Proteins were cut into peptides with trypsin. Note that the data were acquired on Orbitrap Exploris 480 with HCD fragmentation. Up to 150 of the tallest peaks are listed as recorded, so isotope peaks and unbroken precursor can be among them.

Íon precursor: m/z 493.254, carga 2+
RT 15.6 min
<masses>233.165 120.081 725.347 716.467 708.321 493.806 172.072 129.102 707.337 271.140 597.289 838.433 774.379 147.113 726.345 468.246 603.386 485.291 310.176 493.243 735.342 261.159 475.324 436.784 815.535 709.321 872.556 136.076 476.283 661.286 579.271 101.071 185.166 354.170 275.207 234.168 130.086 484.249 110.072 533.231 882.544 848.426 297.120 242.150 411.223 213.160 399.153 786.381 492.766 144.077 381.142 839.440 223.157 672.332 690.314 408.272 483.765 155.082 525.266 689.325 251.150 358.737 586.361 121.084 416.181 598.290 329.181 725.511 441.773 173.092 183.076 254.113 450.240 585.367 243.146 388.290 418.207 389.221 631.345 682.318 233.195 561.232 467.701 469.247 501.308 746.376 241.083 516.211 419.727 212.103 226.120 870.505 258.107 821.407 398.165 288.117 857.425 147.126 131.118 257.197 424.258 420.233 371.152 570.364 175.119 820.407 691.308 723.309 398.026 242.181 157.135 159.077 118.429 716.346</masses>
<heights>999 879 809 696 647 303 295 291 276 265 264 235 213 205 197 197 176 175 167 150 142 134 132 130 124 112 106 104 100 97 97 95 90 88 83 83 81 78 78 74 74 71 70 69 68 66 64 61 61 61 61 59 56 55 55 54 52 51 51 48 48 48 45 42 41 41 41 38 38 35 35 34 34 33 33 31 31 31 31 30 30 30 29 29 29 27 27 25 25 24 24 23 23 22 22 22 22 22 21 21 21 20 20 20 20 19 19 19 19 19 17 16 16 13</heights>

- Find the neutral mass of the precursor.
  In daltons, 984.493, from (m/z − 1.00728) × 2.

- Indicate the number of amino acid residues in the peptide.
  8 residues long.

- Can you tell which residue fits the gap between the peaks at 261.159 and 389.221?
  Between the peaks lies a gap of 128.062, matching glutamine (Q), for which the residue mass is 128.059.

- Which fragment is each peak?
  y1+ 147.11, y2+ 310.18, y3+ 411.22, y4+ 468.25, y5+ 597.29, y6+ 725.35, y7+ 838.43, b2+ 261.16, b3+ 389.22, y1-H2O+ 129.10, y1-NH3+ 130.09, y4-H2O+ 450.24, y5-H2O+ 579.27, y6-H2O+ 707.34, y6-NH3+ 708.32, y6-H2O++ 354.17, y7-NH3+ 821.41, b2-H2O+ 243.15, a2+ 233.17, prec-H2O++ 484.25, int GT 159.08, int IQ 242.15, int QE 258.11, int EGT 288.12, int QEGT 416.18, imm. Q 101.07, imm. F 120.08, imm. Y 136.08, imm. F isotope 121.08, a2+ isotope 234.17, y4+ isotope 469.25, y5+ isotope 598.29, y6-NH3+ isotope 709.32, y6+ isotope 726.35, y7+ isotope 839.44

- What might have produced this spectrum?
  FIQEGTYK
Confidence: 99%
Probably mixed in: NGVLQSLKK/2 at m/z 493.80, with b2+ 172.07, b3+ 271.14, y2+ 275.21, y3+ 388.29, y4+ 475.32, y5+ 603.39, y6+ 716.47, y7+ 815.54, y8+ 872.56